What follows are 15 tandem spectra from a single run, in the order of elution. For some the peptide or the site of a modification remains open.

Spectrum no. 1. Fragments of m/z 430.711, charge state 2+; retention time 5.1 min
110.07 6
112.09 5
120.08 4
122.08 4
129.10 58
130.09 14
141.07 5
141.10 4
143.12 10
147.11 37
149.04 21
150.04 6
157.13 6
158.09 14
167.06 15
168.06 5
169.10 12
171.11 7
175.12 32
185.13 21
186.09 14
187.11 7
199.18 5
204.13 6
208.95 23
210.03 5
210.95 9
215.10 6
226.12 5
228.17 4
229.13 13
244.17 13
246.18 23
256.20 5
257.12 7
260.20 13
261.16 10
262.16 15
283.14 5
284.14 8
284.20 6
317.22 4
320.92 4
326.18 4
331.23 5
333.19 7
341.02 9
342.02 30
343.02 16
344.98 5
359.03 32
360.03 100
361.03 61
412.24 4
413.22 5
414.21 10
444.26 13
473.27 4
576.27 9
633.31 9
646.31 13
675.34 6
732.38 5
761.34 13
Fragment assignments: {"y1 +R": 175.12, "y4 +TPA": 444.26, "y6 +SD": 646.31, "y7 +D": 761.34, "b2 +VD": 215.10, "y1-17": 158.09, "y2-17": 229.13, "y3-17": 326.18, "a2": 187.11, "imm R-17": 112.09}
Rank 1: VDSDTPAR - medium, 75%

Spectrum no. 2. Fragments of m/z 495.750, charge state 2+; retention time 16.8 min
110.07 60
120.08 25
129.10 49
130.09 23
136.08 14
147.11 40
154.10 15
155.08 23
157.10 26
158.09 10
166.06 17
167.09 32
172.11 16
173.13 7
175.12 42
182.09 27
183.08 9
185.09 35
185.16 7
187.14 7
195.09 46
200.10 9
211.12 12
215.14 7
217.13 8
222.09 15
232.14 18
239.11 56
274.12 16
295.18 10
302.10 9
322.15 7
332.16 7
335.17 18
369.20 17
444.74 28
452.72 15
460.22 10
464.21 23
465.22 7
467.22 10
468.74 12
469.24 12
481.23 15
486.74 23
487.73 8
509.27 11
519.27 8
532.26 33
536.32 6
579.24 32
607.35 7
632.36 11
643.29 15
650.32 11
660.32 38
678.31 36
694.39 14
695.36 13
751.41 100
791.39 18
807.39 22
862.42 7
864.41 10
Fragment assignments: {"y1 +K": 147.11, "y3 +GM": 335.17, "y4 +E": 464.21, "y5 +D": 579.24, "y6 +V": 678.31, "y7 +I": 791.39, "y8 +A": 862.42, "b2 +QA": 200.10, "y1-18": 129.10, "y1-17": 130.09, "b2-18": 182.09, "b2-17": 183.08, "b3-18": 295.18, "b5-18": 509.27, "a2": 172.11, "precursor-18^2": 486.74, "internal-DEG": 302.10}
Rank 1: QAIVDEGMK - high, 99%
Matched intensity: 28% | Residues the ladder does not order: G7-M8

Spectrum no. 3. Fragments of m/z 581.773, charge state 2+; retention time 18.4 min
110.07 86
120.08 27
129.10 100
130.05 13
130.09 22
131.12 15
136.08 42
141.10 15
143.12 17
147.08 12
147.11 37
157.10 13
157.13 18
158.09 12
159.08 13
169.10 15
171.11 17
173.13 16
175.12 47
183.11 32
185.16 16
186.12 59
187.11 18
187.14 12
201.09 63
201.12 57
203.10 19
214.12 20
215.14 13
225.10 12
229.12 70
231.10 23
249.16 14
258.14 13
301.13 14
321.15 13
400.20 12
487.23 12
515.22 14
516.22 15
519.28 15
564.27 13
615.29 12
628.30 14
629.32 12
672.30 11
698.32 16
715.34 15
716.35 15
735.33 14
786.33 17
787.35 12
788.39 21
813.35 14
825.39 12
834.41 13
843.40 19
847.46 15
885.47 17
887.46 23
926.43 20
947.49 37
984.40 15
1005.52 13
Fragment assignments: {"y6": 672.30, "b2 +LD": 229.12, "b5 +VYH": 628.30, "b6 +S": 715.34, "b7 +Q": 843.40, "y2-18": 201.09, "y9-18^2": 516.22, "b7-18": 825.39, "b8-18": 926.43, "a2": 201.12, "internal-VYH": 400.20, "internal-VYHS": 487.23, "internal-DVYH": 515.22, "imm H": 110.07, "imm Y": 136.08}
Rank 1: LDVYHSQTEA - high, 99%
Matched intensity: 32% | Residues the ladder does not order: L1-D2, V3-Y4, T8-A10

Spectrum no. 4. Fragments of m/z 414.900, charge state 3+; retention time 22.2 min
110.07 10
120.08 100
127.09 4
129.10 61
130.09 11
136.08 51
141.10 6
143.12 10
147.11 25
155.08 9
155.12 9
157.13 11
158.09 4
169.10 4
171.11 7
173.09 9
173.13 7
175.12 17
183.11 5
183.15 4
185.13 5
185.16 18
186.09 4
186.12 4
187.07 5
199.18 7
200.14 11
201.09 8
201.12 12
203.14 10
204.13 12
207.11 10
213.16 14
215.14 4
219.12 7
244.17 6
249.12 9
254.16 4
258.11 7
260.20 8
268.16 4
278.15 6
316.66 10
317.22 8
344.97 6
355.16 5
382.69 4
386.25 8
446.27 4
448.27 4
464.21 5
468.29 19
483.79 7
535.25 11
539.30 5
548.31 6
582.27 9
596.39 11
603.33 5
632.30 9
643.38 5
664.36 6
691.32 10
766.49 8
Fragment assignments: {"y2 +PV": 215.14, "y3^2 +R": 186.12, "y4 +P": 468.29, "y5 +K": 596.39, "y7 +GI": 766.49, "y8^2 +E": 448.27, "y9^2 +A": 483.79, "y10^2 +E": 548.31, "y10-18^2": 539.30, "a2": 249.12, "internal-AEG": 258.11, "imm F": 120.08}
Rank 1: FEAEGIKPRPV - high, 98%
Matched intensity: 26% | Residues the ladder does not order: G5-I6, P10-V11

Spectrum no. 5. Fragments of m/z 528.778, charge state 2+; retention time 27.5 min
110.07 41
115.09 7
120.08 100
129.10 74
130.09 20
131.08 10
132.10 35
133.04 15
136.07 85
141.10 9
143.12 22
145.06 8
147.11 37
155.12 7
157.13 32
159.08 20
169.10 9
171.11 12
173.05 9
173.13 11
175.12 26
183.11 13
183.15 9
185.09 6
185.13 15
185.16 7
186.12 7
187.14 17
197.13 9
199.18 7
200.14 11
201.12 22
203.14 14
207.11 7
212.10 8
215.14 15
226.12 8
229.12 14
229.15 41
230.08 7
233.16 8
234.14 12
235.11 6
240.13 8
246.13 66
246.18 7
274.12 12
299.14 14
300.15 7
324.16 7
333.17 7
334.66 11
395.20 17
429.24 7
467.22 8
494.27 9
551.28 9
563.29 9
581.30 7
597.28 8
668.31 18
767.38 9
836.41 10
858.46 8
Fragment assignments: {"y1 +I": 132.10, "y2 +A": 203.14, "b2 +C[Carbamidomethyl]I": 274.12, "b5 +VSH": 597.28, "b5^2": 299.14, "b6 +A": 668.31, "b6^2": 334.66, "b7 +V": 767.38, "y2-18": 185.13, "b8-18": 836.41, "a1": 133.04, "a2": 246.13, "internal-VSH": 324.16, "internal-VSHA": 395.20, "imm H": 110.07}
Rank 1: C[Carbamidomethyl]IVSHAVSAI - medium, 75%

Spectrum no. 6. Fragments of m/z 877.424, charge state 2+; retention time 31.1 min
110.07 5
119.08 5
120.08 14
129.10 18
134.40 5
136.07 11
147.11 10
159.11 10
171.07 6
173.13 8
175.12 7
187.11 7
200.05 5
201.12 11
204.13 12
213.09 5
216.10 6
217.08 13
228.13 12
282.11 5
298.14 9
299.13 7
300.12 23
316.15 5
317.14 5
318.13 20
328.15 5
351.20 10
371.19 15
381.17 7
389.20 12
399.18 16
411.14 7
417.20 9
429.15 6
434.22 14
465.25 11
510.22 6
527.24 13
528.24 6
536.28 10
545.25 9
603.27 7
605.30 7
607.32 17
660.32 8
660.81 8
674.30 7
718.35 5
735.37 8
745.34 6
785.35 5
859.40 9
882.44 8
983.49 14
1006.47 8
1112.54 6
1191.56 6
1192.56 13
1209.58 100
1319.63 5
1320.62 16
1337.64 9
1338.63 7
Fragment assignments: {"y1 +K": 147.11, "y2 +G": 204.13, "y3 +F": 351.20, "y4 +N": 465.25, "y5 +A": 536.28, "y6 +A": 607.32, "y7 +Q": 735.37, "y8 +F": 882.44, "y9 +T": 983.49, "y10 +E": 1112.54, "y11 +P": 1209.58, "y11^2": 605.30, "y12 +Q": 1337.64, "b2 +TN[Deamidated]": 217.08, "b3 +T": 318.13, "b4 +V": 417.20, "b5 +Q": 545.25, "y1-18": 129.10, "y2-17": 187.11, "y7-17": 718.35, "y11-18": 1191.56, "y11-17": 1192.56, "y12-18": 1319.63, "y12-17": 1320.62, "y12-18^2": 660.32, "y12-17^2": 660.81, "b2-17": 200.05, "b3-18": 300.12, "b4-18": 399.18, "b5-18": 527.24, "a4": 389.20, "internal-TV-28": 173.13, "internal-TV": 201.12, "internal-VQ": 228.13, "internal-N[Deamidated]TV-18": 298.14, "internal-N[Deamidated]TV": 316.15, "internal-PET": 328.15, "internal-PETFQ": 603.27, "imm F": 120.08}
Rank 1: TN[Deamidated]TVQPETFQAANFGK - fairly high, 90%
Matched intensity: 74% | Residues the ladder does not order: T1-N2

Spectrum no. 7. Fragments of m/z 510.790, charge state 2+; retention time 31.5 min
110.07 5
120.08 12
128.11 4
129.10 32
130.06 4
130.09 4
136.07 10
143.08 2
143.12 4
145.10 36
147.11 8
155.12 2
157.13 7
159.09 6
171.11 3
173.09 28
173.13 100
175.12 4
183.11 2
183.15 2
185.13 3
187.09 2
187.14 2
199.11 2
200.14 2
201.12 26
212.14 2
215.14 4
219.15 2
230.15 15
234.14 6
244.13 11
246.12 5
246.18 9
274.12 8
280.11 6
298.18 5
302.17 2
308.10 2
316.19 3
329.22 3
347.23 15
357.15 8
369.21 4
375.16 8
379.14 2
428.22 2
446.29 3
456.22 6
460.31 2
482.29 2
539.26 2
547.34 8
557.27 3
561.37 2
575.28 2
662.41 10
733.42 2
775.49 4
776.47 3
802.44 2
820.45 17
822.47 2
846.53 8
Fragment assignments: {"y2 +KV": 246.18, "y3 +T": 347.23, "y4 +V": 446.29, "y5 +T": 547.34, "y6 +W": 733.42, "y7 +S": 820.45, "b2 +TV": 201.12, "b5 +SWT": 575.28, "y3-18": 329.22, "y4-17^2": 215.14, "y7-18": 802.44, "b2-18": 183.11, "b4-18": 456.22, "b5-18": 557.27, "a2": 173.13, "internal-TK-18": 212.14, "internal-TK": 230.15, "internal-SW": 274.12, "internal-TVT": 302.17, "internal-SWT-18": 357.15, "internal-SWT": 375.16, "imm W": 159.09}
Rank 1: TVSWTVTKV - high, 99%
Matched intensity: 49% | Residues the ladder does not order: T1-V2, K8-V9

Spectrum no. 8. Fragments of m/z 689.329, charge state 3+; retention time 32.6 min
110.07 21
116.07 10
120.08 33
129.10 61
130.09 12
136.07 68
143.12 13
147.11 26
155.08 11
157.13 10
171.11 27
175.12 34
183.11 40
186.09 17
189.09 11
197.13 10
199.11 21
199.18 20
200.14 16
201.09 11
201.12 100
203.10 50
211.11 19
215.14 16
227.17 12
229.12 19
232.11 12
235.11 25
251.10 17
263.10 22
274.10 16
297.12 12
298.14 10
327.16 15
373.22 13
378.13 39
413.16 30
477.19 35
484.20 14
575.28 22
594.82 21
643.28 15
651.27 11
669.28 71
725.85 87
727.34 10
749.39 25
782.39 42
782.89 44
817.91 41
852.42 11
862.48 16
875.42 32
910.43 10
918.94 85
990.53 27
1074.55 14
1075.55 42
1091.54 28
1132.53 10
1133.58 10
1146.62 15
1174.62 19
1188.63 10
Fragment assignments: {"y1 +R": 175.12, "y6^2": 373.22, "y10^2": 575.28, "y13^2 +ATE": 725.85, "y14^2 +L": 782.39, "y15^2 +A": 817.91, "y16^2 +D": 875.42, "y17^2 +S": 918.94, "b2 +EV": 229.12, "y10-17": 1132.53, "b2-18": 211.11, "b3-18": 298.14, "b4-18": 413.16, "b5-18": 484.20, "a2": 201.12, "internal-SDA": 274.10, "y14^2 isotope": 782.89}
Rank 1: EVSDALATEGTMDRELTAR at M+1 - fairly high, 90%
Matched intensity: 37% | Residues the ladder does not order: E1-V2, A7-E9, G10-D13, R14-A18

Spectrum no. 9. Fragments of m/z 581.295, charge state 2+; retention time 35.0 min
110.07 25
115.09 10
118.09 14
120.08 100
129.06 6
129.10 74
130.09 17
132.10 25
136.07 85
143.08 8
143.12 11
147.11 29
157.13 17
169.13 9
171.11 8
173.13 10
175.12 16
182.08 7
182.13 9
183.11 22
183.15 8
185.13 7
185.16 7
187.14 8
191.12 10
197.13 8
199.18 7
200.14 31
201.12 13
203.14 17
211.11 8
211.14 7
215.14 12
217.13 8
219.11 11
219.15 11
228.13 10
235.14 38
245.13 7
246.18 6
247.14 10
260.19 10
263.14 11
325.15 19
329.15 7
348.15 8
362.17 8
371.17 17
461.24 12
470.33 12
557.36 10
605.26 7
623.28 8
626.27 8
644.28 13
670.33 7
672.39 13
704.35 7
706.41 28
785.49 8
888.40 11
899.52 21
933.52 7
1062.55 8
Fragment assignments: {"y1 +L": 132.10, "y2 +A": 203.14, "b6": 644.28, "b7^2 +P": 371.17, "b8 +F": 888.40, "y2-18": 185.13, "b6-18": 626.27, "b7-18^2": 362.17, "imm F": 120.08}
Rank 1: EAKDEAPFAAL - medium, 75%

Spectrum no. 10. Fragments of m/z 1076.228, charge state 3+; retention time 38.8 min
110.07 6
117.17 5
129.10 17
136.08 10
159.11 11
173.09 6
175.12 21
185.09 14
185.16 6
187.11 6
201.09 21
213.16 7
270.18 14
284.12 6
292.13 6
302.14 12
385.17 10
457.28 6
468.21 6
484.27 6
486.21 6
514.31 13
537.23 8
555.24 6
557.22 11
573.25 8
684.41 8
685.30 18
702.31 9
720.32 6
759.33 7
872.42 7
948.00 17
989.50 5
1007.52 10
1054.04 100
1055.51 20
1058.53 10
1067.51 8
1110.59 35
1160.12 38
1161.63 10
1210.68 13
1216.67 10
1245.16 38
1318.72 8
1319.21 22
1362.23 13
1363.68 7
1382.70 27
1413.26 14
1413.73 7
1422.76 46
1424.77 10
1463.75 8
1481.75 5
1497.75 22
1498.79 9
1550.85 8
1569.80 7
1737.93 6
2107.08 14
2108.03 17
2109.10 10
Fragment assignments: {"y1 +R": 175.12, "y4 +PGK": 457.28, "y5 +G": 514.31, "y7 +AV": 684.41, "y12": 1210.68, "y14 +PD": 1422.76, "y15 +K": 1550.85, "y19^2": 948.00, "y21 +PD": 2107.08, "y21^2": 1054.04, "y22^2 +I": 1110.59, "y23^2 +V": 1160.12, "y24^2 +I": 1216.67, "y25^2 +G": 1245.16, "y26^2 +F": 1318.72, "y27^2 +S": 1362.23, "b2 +AE": 201.09, "b3 +T": 302.14, "b10": 1007.52, "y31-17^2": 1569.80, "b3-18": 284.12, "b4-18": 385.17, "b5-18": 486.21, "b6-18": 573.25, "b7-18": 720.32, "b10-18": 989.50, "a2": 173.09, "internal-IV-28": 185.16, "internal-IV": 213.16, "internal-GIV": 270.18, "internal-SFG": 292.13, "internal-PDSAGE": 557.22, "y26^2 isotope": 1319.21}
Rank 1: AETTTSFGIVIPDSAGEKPDQGEVIAVGPGKR - high, 99%
Matched intensity: 63% | Residues the ladder does not order: A1-E2, P12-D13, S14-E17, P19-D20, Q21-I25, A26-V27, P29-K31

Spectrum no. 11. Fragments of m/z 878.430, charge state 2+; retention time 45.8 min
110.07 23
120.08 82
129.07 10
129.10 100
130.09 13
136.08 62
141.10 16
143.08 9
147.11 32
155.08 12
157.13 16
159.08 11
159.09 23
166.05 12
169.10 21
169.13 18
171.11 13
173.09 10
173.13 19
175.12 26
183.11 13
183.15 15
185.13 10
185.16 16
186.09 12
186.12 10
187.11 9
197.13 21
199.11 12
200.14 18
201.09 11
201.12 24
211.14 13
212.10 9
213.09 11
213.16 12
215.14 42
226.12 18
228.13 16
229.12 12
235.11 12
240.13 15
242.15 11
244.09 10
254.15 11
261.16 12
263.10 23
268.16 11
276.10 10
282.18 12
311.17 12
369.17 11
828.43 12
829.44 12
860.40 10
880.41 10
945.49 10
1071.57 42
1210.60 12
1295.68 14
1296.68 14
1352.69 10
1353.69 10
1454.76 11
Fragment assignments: none
Rank 1: none found

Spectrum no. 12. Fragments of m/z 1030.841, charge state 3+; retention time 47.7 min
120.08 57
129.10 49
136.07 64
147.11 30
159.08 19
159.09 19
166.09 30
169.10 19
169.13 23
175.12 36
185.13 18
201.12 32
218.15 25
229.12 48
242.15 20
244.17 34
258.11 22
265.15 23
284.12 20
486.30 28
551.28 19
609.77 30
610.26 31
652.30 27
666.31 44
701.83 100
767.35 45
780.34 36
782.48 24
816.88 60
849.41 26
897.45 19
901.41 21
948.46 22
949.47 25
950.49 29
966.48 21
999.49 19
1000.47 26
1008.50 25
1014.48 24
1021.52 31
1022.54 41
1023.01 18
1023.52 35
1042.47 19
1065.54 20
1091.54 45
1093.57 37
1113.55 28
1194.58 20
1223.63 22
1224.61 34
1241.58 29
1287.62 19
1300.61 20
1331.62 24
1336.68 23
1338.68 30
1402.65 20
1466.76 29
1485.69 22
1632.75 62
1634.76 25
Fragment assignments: {"y1 +F": 166.09, "y2 +V": 265.15, "b3 +GEA": 258.11, "b11^2": 609.77, "b12 +I": 1331.62, "b12^2": 666.31, "b13 +A": 1402.65, "b13^2": 701.83, "b14^2 +M": 767.35, "b15 +V": 1632.75, "b15^2": 816.88, "b18^2 +PAP": 949.47, "b25-17^2": 1241.58, "a2": 159.08, "internal-PEG": 284.12, "imm F": 120.08, "b11^2 isotope": 610.26}
Rank 1: GEAFDPHQHQAIAMVPAPEGVASGTVVEVF - fairly high, 90%
Matched intensity: 33% | Residues the ladder does not order: G1-A3, F4-A11, P16-P18, E19-E28

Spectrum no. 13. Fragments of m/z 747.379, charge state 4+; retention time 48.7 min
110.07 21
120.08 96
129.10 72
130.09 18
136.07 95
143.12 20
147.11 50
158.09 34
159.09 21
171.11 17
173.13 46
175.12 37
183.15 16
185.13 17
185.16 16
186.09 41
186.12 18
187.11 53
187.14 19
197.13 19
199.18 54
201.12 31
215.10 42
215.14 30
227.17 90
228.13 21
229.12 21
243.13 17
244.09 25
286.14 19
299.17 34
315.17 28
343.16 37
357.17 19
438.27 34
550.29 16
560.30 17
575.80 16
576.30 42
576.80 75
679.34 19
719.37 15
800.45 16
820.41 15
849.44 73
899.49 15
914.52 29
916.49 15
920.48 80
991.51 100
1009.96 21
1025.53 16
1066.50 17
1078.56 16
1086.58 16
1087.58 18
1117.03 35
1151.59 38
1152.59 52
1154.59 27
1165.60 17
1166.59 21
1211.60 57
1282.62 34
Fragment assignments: none
Rank 1: no confident match

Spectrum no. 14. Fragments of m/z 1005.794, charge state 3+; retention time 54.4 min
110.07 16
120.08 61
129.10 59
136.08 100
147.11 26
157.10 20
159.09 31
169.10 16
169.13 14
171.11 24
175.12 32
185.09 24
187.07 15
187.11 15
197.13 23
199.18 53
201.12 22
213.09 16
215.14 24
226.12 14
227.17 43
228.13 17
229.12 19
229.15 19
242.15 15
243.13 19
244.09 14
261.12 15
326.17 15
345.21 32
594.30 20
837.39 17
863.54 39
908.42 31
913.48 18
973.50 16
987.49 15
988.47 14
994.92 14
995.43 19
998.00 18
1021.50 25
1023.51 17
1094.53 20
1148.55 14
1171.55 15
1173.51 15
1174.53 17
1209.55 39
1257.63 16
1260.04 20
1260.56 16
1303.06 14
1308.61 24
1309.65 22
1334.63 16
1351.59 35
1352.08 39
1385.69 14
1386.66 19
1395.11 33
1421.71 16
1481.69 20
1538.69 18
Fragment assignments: {"y1 +R": 175.12, "y5": 594.30, "y7 +QD": 837.39, "y8 +A": 908.42, "y9 +L": 1021.50, "y16^2": 994.92, "y19^2 +DEI": 1173.51, "y22^2 +STA": 1303.06, "y23^2 +P": 1351.59, "y24^2 +S": 1395.11, "b2 +LL": 227.17, "b12-18": 1309.65, "a2": 199.18, "imm F": 120.08, "imm W": 159.09}
Rank 1: LLSPSTADEIWNEC[Carbamidomethyl]NELLAQDNFSAR with a sodium ion in place of a proton (+21.982 Da) (unlocalised) - low, 40%

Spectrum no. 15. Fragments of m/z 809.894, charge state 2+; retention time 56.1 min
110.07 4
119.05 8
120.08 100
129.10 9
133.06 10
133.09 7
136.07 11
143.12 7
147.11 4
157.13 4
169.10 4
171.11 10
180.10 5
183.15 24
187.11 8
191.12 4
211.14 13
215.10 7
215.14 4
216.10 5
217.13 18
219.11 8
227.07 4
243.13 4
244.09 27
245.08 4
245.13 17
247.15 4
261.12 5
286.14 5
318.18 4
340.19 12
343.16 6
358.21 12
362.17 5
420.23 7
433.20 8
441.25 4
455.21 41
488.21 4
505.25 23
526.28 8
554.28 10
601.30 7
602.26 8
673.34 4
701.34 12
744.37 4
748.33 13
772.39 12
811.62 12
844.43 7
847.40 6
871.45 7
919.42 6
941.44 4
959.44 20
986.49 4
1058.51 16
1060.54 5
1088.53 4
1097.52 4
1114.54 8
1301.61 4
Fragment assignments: none
Rank 1: no confident match

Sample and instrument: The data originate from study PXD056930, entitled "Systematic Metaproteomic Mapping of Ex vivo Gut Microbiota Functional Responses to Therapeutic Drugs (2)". Sample details: organism: human gut metagenome; material: feces (ex vivo cultured gut microbiota). Proteolysis: trypsin. Instrument and fragmentation method: Orbitrap Exploris 480, HCD.